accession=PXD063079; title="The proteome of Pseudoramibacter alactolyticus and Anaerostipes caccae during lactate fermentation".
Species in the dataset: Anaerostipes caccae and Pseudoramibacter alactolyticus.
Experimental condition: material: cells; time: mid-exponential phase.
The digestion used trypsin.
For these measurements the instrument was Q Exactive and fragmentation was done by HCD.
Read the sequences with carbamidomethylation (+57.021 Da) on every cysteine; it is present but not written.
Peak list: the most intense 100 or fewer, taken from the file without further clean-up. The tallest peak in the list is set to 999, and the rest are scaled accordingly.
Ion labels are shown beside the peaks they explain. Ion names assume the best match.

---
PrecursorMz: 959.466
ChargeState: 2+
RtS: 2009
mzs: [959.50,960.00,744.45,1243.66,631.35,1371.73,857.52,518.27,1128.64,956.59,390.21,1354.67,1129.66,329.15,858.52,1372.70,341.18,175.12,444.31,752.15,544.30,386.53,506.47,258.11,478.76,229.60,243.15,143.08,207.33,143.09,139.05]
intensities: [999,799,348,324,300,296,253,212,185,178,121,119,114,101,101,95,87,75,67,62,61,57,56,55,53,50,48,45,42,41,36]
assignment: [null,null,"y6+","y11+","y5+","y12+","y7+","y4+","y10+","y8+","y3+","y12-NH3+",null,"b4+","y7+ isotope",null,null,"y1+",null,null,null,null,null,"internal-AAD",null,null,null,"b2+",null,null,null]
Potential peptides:
  AAADAM[+15.9949]QDGDVILLQNTR (high)
Modifications: oxidation on M6
Chemical formula: C78H132N24O30S
Intensity explained: 50%
Protein: Phosphoglycerate kinase (pgk, B0MGD2)
Residues: 104-121
Measured neutral mass: 1916.917 Da